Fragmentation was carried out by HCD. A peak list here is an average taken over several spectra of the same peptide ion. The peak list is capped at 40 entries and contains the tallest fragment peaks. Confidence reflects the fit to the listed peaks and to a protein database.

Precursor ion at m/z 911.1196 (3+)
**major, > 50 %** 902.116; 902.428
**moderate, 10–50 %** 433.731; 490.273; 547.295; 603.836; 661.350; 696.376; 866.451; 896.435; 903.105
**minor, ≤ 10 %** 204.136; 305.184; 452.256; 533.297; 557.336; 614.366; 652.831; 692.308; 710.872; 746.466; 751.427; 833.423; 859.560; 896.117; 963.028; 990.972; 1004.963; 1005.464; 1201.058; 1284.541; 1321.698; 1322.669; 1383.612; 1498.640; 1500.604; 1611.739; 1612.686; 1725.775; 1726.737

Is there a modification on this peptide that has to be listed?
Yes, namely carbamidomethylation on C14.

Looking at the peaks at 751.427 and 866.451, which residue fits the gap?
The step is 115.024; aspartate (D) has residue mass 115.027 and matches it.

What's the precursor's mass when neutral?
The m/z less the proton mass (1.00728), all multiplied by 3, is 2730.337 Da.

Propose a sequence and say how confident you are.
IRSTVGHDLNLDVC[+57.0215]SKCHPFFTGK
ID confidence: very strong, 99%

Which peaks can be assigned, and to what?
* 433.73 = b8++
* 547.30 = b10++
* 661.35 = b12++
* 696.38 = y6
* 603.84 = b11++
* 866.45 = b8
* 490.27 = b9++
* 990.97 = y17++
* 305.18 = y3
* 1321.70 = b12
* 204.14 = y2
* 452.26 = y4
* 751.43 = b7
* 614.37 = b6
* 652.83 = b12-NH3++

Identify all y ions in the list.
y2, y3, y4, y6 and y17.

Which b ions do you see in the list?
b6, b7, b8, b9, b10, b11 and b12.

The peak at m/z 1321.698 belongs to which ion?
m/z 1321.698: b12, the first 12 residues (IRSTVGHDLNLD), charge 1+.

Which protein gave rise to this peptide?
Large ribosomal subunit protein bL31 (rpmE, P0A7M9), residues 24 to 47.